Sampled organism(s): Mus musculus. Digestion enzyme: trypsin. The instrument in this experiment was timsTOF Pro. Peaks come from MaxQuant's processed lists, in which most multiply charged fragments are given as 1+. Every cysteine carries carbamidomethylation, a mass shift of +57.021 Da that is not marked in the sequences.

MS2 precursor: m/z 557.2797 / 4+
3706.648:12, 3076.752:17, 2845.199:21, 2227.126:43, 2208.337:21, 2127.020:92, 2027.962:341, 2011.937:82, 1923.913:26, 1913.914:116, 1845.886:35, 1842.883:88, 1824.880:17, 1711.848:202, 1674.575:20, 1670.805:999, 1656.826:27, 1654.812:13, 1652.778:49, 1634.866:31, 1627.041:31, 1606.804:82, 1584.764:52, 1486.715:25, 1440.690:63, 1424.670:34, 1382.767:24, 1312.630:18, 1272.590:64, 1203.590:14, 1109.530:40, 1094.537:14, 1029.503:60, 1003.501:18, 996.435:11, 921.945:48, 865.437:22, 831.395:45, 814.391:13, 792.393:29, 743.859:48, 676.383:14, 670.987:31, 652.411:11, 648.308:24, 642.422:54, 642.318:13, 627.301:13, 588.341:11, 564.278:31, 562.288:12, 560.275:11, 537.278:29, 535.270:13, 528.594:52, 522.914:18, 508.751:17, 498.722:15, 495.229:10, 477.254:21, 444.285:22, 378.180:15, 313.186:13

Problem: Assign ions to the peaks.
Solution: 313.186 [b3]; 378.180 [y3]; 477.254 [y4]; 648.308 [y10-NH3++]; 921.945 [y14++]; 1109.530 [y9-NH3]; 1312.630 [y10]; 1440.690 [y11]; 1584.764 [b13-H2O]; 1654.812 [y12]; 1711.848 [y13]; 1824.880 [y14-H2O]; 1842.883 [y14]; 1913.914 [y15]; 2027.962 [y16]; 2127.020 [y17]

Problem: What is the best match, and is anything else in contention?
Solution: {"VVNAMGK[+86.0368]QWHVEHFVCAK": "good, 90%"}

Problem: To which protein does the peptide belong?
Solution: LIM and senescent cell antigen-like-containing domain protein 1 (Lims1, Q99JW4), residues 204 to 221.

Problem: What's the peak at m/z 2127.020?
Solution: At m/z 2127.020 the ion is y17, which denotes the last 17 residues (VNAMGKQWHVEHFVCAK), charge 1+.

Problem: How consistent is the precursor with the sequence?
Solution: m/z calculated: 557.2791. Resulting error: +1.0 ppm.